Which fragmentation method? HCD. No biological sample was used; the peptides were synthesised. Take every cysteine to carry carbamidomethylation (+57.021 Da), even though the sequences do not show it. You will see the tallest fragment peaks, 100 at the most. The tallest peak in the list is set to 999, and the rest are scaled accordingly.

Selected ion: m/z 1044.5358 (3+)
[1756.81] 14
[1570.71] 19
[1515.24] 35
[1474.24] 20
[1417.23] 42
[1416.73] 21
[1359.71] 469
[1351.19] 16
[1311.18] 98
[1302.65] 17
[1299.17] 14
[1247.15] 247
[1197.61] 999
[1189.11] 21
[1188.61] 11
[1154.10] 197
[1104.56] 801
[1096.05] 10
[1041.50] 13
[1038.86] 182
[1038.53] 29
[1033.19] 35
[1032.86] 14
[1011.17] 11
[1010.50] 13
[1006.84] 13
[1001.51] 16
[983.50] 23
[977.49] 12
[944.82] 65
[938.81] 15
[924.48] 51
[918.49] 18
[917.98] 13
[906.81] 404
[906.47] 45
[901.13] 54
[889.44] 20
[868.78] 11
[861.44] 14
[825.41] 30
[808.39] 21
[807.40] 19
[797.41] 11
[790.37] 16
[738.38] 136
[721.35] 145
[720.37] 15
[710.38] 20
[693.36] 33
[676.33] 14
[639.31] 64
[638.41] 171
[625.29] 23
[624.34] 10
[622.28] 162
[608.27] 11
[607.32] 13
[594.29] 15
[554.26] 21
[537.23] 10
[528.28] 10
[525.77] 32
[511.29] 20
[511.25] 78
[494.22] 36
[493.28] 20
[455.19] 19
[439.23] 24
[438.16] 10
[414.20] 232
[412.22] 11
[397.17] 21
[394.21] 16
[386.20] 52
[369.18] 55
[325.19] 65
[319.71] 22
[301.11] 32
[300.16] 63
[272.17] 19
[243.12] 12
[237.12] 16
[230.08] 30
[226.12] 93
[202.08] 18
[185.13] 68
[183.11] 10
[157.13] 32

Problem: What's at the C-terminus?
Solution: R = arginine.

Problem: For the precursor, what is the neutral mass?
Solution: The value is 3130.586 Da, the product of (m/z − 1.00728) and 3.

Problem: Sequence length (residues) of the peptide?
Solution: Length: 26 residues.

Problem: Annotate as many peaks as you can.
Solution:
ion	m/z
y2	272.17
y5	638.41
y5 2+	319.71
y8 2+	525.77
y12 2+	797.41
y13 2+	861.44
y14 2+	917.98
y17 2+	1104.56
y18 2+	1154.10
y19 2+	1197.61
y20 2+	1247.15
y21 2+	1311.18
y22 2+	1359.71
y23 2+	1416.73
y23 3+	944.82
y24 2+	1474.24
y25 3+	1006.84
b2	185.13
b3	300.16
b4	414.20
b5	511.25
b6	639.31
b7	738.38
b8	825.41
b9	924.48
y17-NH3 2+	1096.05
y19-H2O 2+	1188.61
y19-NH3 2+	1189.11
y21-NH3 2+	1302.65
y22-NH3 2+	1351.19
b4-NH3	397.17
b5-NH3	494.22
b6-NH3	622.28
b7-H2O	720.37
b7-NH3	721.35
b8-H2O	807.40
b8-NH3	808.39
b9-H2O	906.47
a2	157.13
a4	386.20
a7	710.38
prec-H2O 3+	1038.53
prec-NH3 3+	1038.86
internal DN-CO	202.08
internal PQ	226.12
internal DN	230.08
internal ADN	301.11
internal PQV	325.19
internal PQVS	412.22
internal NPQV	439.23
internal DNPQ	455.19
internal PQVSV	511.29
y23 2+ isotope	1417.23

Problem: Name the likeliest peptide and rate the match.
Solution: {"LADNPQVSVPFELQWMLIHCDPLRPR": 0.99}